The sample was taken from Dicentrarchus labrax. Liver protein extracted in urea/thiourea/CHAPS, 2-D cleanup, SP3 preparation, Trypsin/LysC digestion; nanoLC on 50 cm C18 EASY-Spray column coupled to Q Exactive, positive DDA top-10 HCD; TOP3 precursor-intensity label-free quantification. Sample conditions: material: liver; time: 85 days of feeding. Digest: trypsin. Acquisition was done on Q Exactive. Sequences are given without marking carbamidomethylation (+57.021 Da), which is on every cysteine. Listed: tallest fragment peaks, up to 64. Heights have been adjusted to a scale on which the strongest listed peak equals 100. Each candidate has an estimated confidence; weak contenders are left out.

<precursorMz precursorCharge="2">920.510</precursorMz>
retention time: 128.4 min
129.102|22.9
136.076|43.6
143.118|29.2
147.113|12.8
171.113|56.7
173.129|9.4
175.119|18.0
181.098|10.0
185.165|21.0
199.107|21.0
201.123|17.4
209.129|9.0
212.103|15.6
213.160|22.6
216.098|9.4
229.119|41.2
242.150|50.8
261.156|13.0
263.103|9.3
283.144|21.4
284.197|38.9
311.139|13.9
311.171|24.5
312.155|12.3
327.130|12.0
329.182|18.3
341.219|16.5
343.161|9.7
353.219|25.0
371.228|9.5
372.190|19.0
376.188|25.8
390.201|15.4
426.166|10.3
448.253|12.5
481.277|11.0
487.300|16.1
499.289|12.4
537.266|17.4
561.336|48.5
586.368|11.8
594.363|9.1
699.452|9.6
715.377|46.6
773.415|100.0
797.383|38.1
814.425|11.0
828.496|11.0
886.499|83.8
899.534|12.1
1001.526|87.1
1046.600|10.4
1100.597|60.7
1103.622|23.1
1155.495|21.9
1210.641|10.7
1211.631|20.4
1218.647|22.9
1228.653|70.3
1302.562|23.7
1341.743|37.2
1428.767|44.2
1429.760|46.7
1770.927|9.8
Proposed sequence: AVLQSLQVDLPDLSVSR
Reliability: 99%
PTMs: none; Formula: C80H138N22O27; Theoretical neutral mass: 1839.0102 Da; Intensity explained: 61%; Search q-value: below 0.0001; Protein match: Methionine--tRNA ligase, mitochondrial (mars2, A0A8P4K4E0); Residues: 244-260; Precursor neutral mass: 1839.005 Da
What each peak is: y(1) = 175.119, y(4) = 448.253, y(5) = 561.336, y(7) = 773.415, y(8) = 886.499, y(9) = 1001.526, y(10) = 1100.597, y(11) = 1228.653, y(12) = 1341.743, y(13) = 1428.767, b(2) = 171.113, b(3) = 284.197, b(5) = 499.289, y(11)-H2O = 1210.641, y(11)-NH3 = 1211.631, b(5)-H2O = 481.277, b(6)-H2O = 594.363, a(2) = 143.118, int(SL-CO) = 173.129, int(VL-CO) = 185.165, int(SL) = 201.123, int(VL) = 213.160, int(QS) = 216.098, int(LQ) = 242.150, int(LQS-H2O) = 311.171, int(LQS) = 329.182, int(VLQ) = 341.219, int(QVD) = 343.161, y(13) iso1 = 1429.760
Looks chimeric with: IDFYFDENPYFENK, charge 2, m/z 920.91; its peaks: y(1) = 147.113, b(2) = 229.119, y(2) = 261.156, b(3) = 376.188, y(3) = 390.201, y(4) = 537.266, y(6) = 797.383, y(9) = 1155.495, y(10) = 1302.562